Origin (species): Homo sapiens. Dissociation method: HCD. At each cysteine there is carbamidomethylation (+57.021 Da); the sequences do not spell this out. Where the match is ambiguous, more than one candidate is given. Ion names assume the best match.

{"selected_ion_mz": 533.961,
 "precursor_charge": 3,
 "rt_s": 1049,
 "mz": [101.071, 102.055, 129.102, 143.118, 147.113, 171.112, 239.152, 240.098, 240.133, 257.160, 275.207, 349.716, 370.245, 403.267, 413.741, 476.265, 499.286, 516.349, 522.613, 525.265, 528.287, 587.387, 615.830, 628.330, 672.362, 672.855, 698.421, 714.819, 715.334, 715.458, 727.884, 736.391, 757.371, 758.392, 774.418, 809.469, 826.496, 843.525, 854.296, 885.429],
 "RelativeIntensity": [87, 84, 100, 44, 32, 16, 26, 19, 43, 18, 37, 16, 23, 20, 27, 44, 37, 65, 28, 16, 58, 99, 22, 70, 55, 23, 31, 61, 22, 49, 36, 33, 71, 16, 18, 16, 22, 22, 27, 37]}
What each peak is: 147.113 is y1, 275.207 is y2, 403.267 is y3, 516.349 is y4, 587.387 is y5, 672.362 is y11^2, 736.391 is y12^2, 257.160 is b2, 370.245 is b3, 499.286 is b4, 628.330 is b5, 757.371 is b6, 885.429 is b7, 129.102 is y1-H2O, 698.421 is y6-NH3, 349.716 is y6-NH3^2, 413.741 is y7-NH3^2, 727.884 is y12-NH3^2, 239.152 is b2-H2O, 240.133 is b2-NH3, 528.287 is precursor-NH3^3, 101.071 is Q immonium, 102.055 is E immonium
Best match: KQLEEEQQALQKK
Probability correct: 99%
PTMs: none
Cleavages seen: 12 of 12
From protein: Tropomyosin beta chain (TPM2, P07951)
Residues: 37-49
Taxon: Homo sapiens